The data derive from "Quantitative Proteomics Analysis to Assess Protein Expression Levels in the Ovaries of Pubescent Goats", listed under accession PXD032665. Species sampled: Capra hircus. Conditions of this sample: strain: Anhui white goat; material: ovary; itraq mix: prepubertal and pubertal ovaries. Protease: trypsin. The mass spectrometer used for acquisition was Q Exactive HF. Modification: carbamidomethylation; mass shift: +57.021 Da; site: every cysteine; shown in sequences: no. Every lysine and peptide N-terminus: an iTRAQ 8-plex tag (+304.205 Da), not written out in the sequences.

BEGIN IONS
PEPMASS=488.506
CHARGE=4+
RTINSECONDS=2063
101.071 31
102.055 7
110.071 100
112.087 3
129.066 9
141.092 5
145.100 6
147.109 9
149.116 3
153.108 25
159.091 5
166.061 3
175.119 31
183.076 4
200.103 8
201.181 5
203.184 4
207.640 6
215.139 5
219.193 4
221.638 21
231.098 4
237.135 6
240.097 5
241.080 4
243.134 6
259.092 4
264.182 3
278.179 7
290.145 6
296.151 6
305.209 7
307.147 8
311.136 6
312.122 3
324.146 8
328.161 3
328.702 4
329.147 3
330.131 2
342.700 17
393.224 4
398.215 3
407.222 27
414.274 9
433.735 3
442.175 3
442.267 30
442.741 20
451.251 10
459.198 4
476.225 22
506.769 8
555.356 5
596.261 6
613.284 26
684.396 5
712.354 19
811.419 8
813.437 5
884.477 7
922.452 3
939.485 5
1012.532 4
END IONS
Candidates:
1) HLEEAQQVVHWDR, probability 99%
Mods: only the fixed ones | Elemental formula: C79[13C]7H131N26[15N]O25 | Intensity explained: 81% | Order not fixed by the main ion series: none
Fragment ions:
101.071 → immonium Q
102.055 → immonium E
110.071 → immonium H
112.087 → immonium R-NH3
159.091 → immonium W
175.119 → y1
200.103 → internal-AQ
215.139 → internal-LE-CO
221.638 → b1++
231.098 → internal-EE-CO
237.135 → internal-VH
241.080 → internal-EE-H2O
243.134 → internal-LE
259.092 → internal-EE
278.179 → b2++
290.145 → y2
296.151 → internal-HW-CO
307.147 → y4++
311.136 → internal-EAQ-H2O
324.146 → internal-HW
328.161 → internal-AQQ
329.147 → internal-EAQ
330.131 → internal-EEA
342.700 → b3++
398.215 → b4-H2O++
407.222 → b4++
414.274 → a1
433.735 → b5-H2O++
442.267 → b1
442.741 → b5++
459.198 → y3-NH3
476.225 → y3
506.769 → b6++
555.356 → b2
596.261 → y4-NH3
613.284 → y4
684.396 → b3
712.354 → y5
811.419 → y6
813.437 → b4
884.477 → b5
922.452 → y7-NH3
939.485 → y7
1012.532 → b6